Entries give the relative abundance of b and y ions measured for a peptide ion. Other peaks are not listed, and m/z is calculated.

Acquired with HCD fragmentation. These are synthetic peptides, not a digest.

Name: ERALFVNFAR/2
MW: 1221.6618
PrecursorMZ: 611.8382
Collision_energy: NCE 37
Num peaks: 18
175.119 94 y1
246.156 8 y2
286.151 30 b2
357.188 8 b3
393.224 11 y3
470.272 8 b4
489.264 3 b8^2
507.267 29 y4
547.317 100 y9^2
606.336 43 y5
617.341 36 b5
716.409 27 b6
753.404 83 y6
830.452 62 b7
866.488 49 y7
937.525 87 y8
977.520 18 b8
1048.557 20 b9

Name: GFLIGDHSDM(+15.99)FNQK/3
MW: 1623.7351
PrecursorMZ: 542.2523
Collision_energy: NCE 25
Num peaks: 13
147.113 3 y1
205.097 27 b2
275.171 1 y2
318.181 23 b3
431.265 1 b4
511.722 7 y8^2
569.235 4 y9^2
597.746 78 y10^2
654.288 100 y11^2
683.318 2 y5
710.830 97 y12^2
798.345 1 y6
885.377 4 y7

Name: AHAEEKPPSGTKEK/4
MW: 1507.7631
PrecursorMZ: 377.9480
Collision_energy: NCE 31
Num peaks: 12
147.113 21 y1
209.103 100 b2
280.140 45 b3
281.824 34 y8^3
373.706 56 y7^2
382.190 40 b7^2
422.232 97 y8^2
538.226 24 b5
562.320 25 y5
649.352 47 y6
746.404 43 y7
843.457 20 y8

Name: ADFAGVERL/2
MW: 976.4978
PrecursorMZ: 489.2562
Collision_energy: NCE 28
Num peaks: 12
132.102 13 y1
187.071 10 b2
288.203 4 y2
334.140 25 b3
396.224 6 y7^2
405.177 4 b4
417.246 15 y3
516.314 10 y4
573.336 100 y5
644.373 60 y6
791.441 25 y7
906.468 5 y8

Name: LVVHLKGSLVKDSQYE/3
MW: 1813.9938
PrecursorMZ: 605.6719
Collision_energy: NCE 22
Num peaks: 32
148.060 100 y1
213.160 56 b2
311.124 92 y2
312.228 8 b3
345.737 2 b6^2
417.763 5 b8^2
434.706 2 y7^2
439.182 1 y3
449.287 7 b4
474.305 19 b9^2
491.248 2 y8^2
523.840 18 b10^2
526.214 3 y4
562.371 5 b5
587.887 10 b11^2
627.322 3 y11^2
641.241 3 y5
645.401 7 b12^2
683.864 9 y12^2
688.917 4 b13^2
690.466 3 b6
752.394 30 y13^2
752.946 96 b14^2
769.336 12 y6
801.928 77 y14^2
834.478 87 b15^2
851.462 6 y15^2
868.405 9 y7
947.604 2 b9
981.489 2 y8
1046.672 4 b10
1125.542 2 y10

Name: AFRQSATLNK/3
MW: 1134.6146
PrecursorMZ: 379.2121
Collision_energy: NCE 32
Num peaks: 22
131.081 8 y2^2
147.113 39 y1
188.111 1 b3^2
219.113 5 b2
238.147 9 y4^2
252.140 2 b4^2
261.156 100 y2
295.656 5 b5^2
317.182 13 y6^2
374.240 30 y3
375.214 21 b3
438.240 2 b8^2
459.262 14 y8^2
475.287 54 y4
503.272 12 b4
532.796 12 y9^2
546.325 9 y5
590.305 29 b5
633.357 15 y6
661.342 11 b6
761.415 1 y7
762.389 2 b7

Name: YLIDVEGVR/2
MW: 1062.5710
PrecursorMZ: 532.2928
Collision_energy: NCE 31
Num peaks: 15
175.119 4 y1
274.187 1 y2
277.155 39 b2
280.164 1 y5^2
331.209 11 y3
390.239 1 b3
394.219 1 y7^2
450.761 1 y8^2
460.251 12 y4
505.266 2 b4
559.320 30 y5
604.334 1 b5
674.347 59 y6
787.431 100 y7
900.515 11 y8

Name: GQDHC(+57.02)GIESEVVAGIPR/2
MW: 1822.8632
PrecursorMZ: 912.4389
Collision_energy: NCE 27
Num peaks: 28
175.119 12 y1
272.172 58 y2
438.173 44 b4
442.277 32 y4
513.314 36 y5
598.204 47 b5
612.383 26 y6
655.225 12 b6
711.451 17 y7
762.385 100 y14^2
768.309 54 b7
819.899 43 y15^2
840.494 16 y8
883.928 17 y16^2
897.352 35 b8
927.526 51 y9
984.384 9 b9
1056.568 62 y10
1113.427 16 b10
1169.652 14 y11
1212.495 22 b11
1226.674 85 y12
1311.563 23 b12
1382.600 14 b13
1386.705 84 y13
1439.622 8 b14
1523.763 6 y14
1552.706 34 b15

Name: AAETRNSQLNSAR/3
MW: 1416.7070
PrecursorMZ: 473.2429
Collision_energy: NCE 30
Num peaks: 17
143.081 22 b2
175.119 10 y1
246.156 1 y2
333.188 10 y3
365.678 2 b7^2
447.231 30 y4
523.279 4 y9^2
560.315 23 y5
573.802 84 y10^2
638.324 100 y11^2
643.316 2 b6
673.842 36 y12^2
688.374 4 y6
730.348 2 b7
775.406 2 y7
858.406 8 b8
889.449 4 y8

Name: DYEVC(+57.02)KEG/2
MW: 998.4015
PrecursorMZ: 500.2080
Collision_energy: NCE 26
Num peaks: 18
205.082 2 y2
247.107 1 y4^2
279.098 77 b2
296.642 2 y5^2
333.177 27 y3
361.163 3 y6^2
398.171 1 b6^2
408.140 52 b3
442.695 6 y7^2
462.692 3 b7^2
493.208 67 y4
507.209 7 b4
592.276 73 y5
667.239 3 b5
721.319 100 y6
795.334 1 b6
884.382 1 y7
924.377 2 b7

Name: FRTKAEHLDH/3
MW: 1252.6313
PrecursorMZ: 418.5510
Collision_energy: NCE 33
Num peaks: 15
156.077 100 y1
261.127 32 y4^2
271.104 32 y2
302.682 12 b5^2
304.177 10 b2
325.648 5 y5^2
384.188 26 y3
405.224 6 b3
435.733 35 b7^2
492.275 8 b8^2
521.247 16 y4
533.319 16 b4
549.788 23 b9^2
604.357 12 b5
733.399 11 b6

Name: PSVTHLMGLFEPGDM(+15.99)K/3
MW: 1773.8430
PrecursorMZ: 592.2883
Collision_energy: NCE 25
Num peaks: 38
147.113 3 y1
185.092 6 b2
261.637 7 b5^2
282.128 22 y5^2
284.160 1 b3
294.148 15 y2
318.179 29 b6^2
346.650 1 y6^2
383.699 17 b7^2
385.208 1 b4
409.175 1 y3
412.210 22 b8^2
420.184 6 y7^2
466.197 4 y4
468.752 32 b9^2
522.267 17 b5
542.286 21 b10^2
563.249 100 y5
570.757 1 y10^2
606.808 52 b11^2
627.299 3 y11^2
635.351 12 b6
655.334 2 b12^2
692.292 18 y6
695.828 3 y12^2
741.358 5 b14^2
746.352 4 y13^2
766.392 7 b7
795.886 9 y14^2
814.876 1 b15^2
823.413 12 b8
839.360 32 y7
936.497 18 b9
952.444 2 y8
1009.466 14 y9
1083.566 6 b10
1140.506 6 y10
1212.608 7 b11